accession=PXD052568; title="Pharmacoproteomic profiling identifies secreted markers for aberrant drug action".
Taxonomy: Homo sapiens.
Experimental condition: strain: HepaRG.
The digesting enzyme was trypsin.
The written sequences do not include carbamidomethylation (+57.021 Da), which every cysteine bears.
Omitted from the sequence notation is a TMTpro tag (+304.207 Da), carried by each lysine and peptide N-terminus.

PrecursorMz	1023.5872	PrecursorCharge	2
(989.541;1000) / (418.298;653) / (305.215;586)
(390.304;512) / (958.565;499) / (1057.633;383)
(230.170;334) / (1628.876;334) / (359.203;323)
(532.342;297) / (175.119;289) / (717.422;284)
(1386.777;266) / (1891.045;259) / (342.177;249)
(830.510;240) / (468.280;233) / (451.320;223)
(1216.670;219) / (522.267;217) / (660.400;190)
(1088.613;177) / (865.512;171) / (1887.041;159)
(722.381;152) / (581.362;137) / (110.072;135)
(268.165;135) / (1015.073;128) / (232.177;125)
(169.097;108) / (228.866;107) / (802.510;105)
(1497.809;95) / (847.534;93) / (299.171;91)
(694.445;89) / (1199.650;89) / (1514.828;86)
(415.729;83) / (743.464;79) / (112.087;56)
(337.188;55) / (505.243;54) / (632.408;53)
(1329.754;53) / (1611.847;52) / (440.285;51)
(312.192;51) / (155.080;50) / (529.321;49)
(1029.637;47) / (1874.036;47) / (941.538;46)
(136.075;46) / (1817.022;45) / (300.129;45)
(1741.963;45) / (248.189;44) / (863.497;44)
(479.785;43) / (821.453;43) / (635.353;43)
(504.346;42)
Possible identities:
  INQGLQVPAVSLYPSR (0.99)
Modified residues: only the fixed ones
Molecular formula: C86[13C]7H153N23[15N]2O26
Share of listed intensity explained: 77%
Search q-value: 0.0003
Neutral mass: 2045.160 Da
Order taken from the database: P8-A9, P14-S15
Peak identities:
(989.541;1000) y(9) / (418.298;653) b(1) / (305.215;586) tag ion
(390.304;512) a(1) / (958.565;499) b(6) / (1057.633;383) b(7)
(230.170;334) n/a / (1628.876;334) y(15) / (359.203;323) y(3)
(532.342;297) b(2) / (175.119;289) y(1) / (717.422;284) b(4)
(1386.777;266) y(13) / (1891.045;259) n/a / (342.177;249) y(3)-NH3
(830.510;240) b(5) / (468.280;233) internal PAVSL / (451.320;223) n/a
(1216.670;219) y(11) / (522.267;217) y(4) / (660.400;190) b(3)
(1088.613;177) y(10) / (865.512;171) n/a / (1887.041;159) n/a
(722.381;152) y(6) / (581.362;137) n/a / (110.072;135) n/a
(268.165;135) internal VPA / (1015.073;128) precursor-NH3++ / (232.177;125) n/a
(169.097;108) internal PA / (228.866;107) n/a / (802.510;105) a(5)
(1497.809;95) y(14)-NH3 / (847.534;93) n/a / (299.171;91) internal QGL
(694.445;89) n/a / (1199.650;89) y(11)-NH3 / (1514.828;86) y(14)
(415.729;83) n/a / (743.464;79) n/a / (112.087;56) R-NH3 immonium
(337.188;55) n/a / (505.243;54) y(4)-NH3 / (632.408;53) a(3)
(1329.754;53) y(12) / (1611.847;52) y(15)-NH3 / (440.285;51) n/a
(312.192;51) n/a / (155.080;50) n/a / (529.321;49) n/a
(1029.637;47) a(7) / (1874.036;47) n/a / (941.538;46) b(6)-NH3
(136.075;46) Y immonium / (1817.022;45) n/a / (300.129;45) internal NQG
(1741.963;45) n/a / (248.189;44) n/a / (863.497;44) n/a
(479.785;43) n/a / (821.453;43) y(7) / (635.353;43) y(5)
(504.346;42) a(2)